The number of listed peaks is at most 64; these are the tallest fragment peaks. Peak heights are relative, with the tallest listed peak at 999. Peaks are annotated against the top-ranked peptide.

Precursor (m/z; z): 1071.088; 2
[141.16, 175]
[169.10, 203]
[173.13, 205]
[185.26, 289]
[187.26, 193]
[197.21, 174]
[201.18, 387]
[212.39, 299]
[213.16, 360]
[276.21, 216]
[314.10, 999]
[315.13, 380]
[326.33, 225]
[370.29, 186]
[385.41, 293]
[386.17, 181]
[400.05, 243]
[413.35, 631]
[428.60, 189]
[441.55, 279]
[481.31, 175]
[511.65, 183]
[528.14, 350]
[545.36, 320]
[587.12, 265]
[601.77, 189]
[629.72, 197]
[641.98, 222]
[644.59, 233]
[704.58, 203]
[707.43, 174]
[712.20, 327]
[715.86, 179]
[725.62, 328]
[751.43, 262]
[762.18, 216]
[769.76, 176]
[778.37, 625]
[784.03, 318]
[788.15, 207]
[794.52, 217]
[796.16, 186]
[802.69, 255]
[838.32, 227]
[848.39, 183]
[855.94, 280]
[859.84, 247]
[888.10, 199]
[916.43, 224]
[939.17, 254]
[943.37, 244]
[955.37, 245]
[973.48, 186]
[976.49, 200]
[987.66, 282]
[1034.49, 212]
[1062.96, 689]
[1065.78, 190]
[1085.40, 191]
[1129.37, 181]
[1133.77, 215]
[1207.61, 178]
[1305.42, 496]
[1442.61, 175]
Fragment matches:
  314.10 b3
  1062.96 precursor-NH3++
  413.35 b4
  201.18 b2
  545.36 y5
  385.41 a4 or y3-H2O
  987.66 y10
  802.69 y8
  644.59 y6
  916.43 y9
  173.13 a2
  1207.61 b12-H2O
ID: TVLVLDPMLATANSAVAAVER (confidence 0.90)
Modifications: none
Chemical formula: C93H161N25O30S
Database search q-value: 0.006
Species: Methylorubrum extorquens
Neutral mass: 2140.161 Da

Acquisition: The specimen is from Methylorubrum extorquens PA1. Sample conditions: strain: PA1; material: bacterial cells. Enzyme used for proteolysis: trypsin. The instrument was Orbitrap Fusion, and the fragmentation method was HCD. MS2 resolution: low (0.5 m/z tolerance).